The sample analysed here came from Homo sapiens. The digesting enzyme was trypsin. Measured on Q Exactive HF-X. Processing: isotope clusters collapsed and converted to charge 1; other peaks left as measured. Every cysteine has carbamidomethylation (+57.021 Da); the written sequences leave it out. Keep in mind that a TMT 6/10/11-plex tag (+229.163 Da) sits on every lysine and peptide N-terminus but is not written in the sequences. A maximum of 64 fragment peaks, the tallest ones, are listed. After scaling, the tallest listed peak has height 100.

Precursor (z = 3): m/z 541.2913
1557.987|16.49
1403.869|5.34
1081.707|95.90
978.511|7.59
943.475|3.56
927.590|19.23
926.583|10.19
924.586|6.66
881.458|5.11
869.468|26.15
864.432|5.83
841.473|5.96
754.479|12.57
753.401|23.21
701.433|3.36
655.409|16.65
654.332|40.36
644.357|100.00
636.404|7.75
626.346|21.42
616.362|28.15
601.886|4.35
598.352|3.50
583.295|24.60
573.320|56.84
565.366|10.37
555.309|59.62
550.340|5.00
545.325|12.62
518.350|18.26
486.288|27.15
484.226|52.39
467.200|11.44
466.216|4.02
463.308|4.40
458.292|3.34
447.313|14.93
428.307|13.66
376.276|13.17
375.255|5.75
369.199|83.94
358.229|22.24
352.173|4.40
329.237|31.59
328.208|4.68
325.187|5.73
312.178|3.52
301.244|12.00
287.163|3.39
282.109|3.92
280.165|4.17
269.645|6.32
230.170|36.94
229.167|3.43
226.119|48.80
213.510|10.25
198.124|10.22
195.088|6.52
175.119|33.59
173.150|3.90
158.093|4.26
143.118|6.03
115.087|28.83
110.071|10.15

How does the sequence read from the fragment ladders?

Precursor neutral mass is 1620.852 Da (m/z 541.2913, charge state 3+).

y ladder, starting at 19.018 for water plus a proton, read from the C-terminus:
y1 175.119: +156.101 = R
y2 312.178: +137.059 = H
y3 369.199: +57.021 = G
y4 484.226: +115.027 = possibly D
y5 583.295: +99.069 = V
y6 654.332: +71.037 = A
y7 753.401: +99.069 = V
y8 881.458: +128.057 = Q
y9 978.511: +97.053 = P
Last y ion to whole peptide (MH+): 643.35 = unidentified residues

The b series goes from the N-terminus, and its starting value is a proton (1.007):
b1 358.229: +357.222 = Q with the terminal +229.16
b2 486.288: +128.059 = Q
b3 573.320: +87.032 = S
b4 644.357: +71.037 = A
b6 869.468: +225.111 = a gap consistent with P + Q

From these steps alone: QQSAPQVAV[115.027]GHR.

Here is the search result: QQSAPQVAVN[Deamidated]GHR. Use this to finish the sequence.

115.027 Da is N[Deamidated], whose residues add up to 115.027.
Total: 1620.854 Da calculated, 1620.852 Da from the precursor.

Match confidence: very high
What each peak is: b4 = 644.357 | y3 = 369.199 | b3-H2O = 555.309 | b3 = 573.320 | y4 = 484.226 | internal-PQ = 226.119 | y6 = 654.332 | cleaved tag = 230.170 | y1 = 175.119 | a4 = 616.362 | b2 = 486.288 | b6 = 869.468 | y5 = 583.295 | y7 = 753.401 | b1 = 358.229 | b4-H2O = 626.346 | a3 = 545.325 | y4-NH3 = 467.200 | internal-PQ-CO = 198.124 | H immonium = 110.071 | y9 = 978.511 | internal-GH = 195.088 | a6 = 841.473 | y8-NH3 = 864.432 | internal-PQV = 325.187 | y8 = 881.458 | y3-NH3 = 352.173 | y1-NH3 = 158.093 | y4-H2O = 466.216 | y2 = 312.178 | a2 = 458.292